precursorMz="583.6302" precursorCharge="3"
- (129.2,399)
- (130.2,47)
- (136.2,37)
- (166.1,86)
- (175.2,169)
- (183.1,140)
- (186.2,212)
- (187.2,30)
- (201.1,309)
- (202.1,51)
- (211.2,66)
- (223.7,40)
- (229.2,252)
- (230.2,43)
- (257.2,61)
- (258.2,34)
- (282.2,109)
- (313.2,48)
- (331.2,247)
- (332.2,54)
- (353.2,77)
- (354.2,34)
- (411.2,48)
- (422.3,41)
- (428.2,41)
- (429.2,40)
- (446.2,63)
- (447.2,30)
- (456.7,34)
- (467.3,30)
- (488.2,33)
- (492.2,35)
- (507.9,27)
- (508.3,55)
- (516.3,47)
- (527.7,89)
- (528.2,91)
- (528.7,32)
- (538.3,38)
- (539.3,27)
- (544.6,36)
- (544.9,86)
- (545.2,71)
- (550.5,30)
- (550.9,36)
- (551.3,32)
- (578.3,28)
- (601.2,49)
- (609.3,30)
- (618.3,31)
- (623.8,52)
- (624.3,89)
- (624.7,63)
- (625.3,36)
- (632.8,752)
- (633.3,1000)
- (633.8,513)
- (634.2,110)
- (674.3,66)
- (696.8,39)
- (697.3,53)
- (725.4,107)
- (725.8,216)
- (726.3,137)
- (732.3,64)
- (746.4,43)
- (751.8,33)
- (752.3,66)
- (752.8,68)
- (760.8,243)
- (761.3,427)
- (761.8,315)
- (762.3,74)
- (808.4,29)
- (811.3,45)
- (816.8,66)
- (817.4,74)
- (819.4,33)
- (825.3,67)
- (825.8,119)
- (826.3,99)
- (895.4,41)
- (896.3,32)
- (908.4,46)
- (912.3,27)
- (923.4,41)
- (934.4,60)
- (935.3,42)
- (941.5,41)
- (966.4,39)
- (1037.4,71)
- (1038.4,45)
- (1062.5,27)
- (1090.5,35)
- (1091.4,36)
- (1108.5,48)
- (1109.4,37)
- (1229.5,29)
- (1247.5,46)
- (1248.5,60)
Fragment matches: {"175.2": "y1 +R", "331.2": "y2 +R", "166.1": "y2^2", "446.2": "y3 +D", "618.3": "y5 +GD", "912.3": "y7 +YM", "528.2": "y9^2 +AA", "633.3": "y11^2 +PL", "696.8": "y12^2 +K", "725.8": "y13^2 +G", "761.3": "y14^2 +A", "825.8": "y15^2 +E", "229.2": "b2 +VE", "428.2": "y3-18", "544.9": "y15-18^3", "282.2": "b3-18", "467.3": "b5-18", "201.1": "a2", "624.3": "y11-17^2 or y11-18^2", "136.2": "immonium Y"}
Peptide: VEAGKPLAAYMGDDRR
ID confidence: 99%
Modifications: none | Molecular formula: C74H121N23O24S | Precursor error: +0.7 ppm | Share of listed intensity explained: 36% | Bond coverage: 11 of 15 | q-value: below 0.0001 | Observed mass: 1747.869 Da

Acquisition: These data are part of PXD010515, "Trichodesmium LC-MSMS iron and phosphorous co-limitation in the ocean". The sample under study is from Trichodesmium erythraeum IMS101. Conditions of this sample: strain: IMS101. Protease used: trypsin. The instrument used was Orbitrap Fusion. Fragment masses are of low resolution, good to about 0.5 m/z.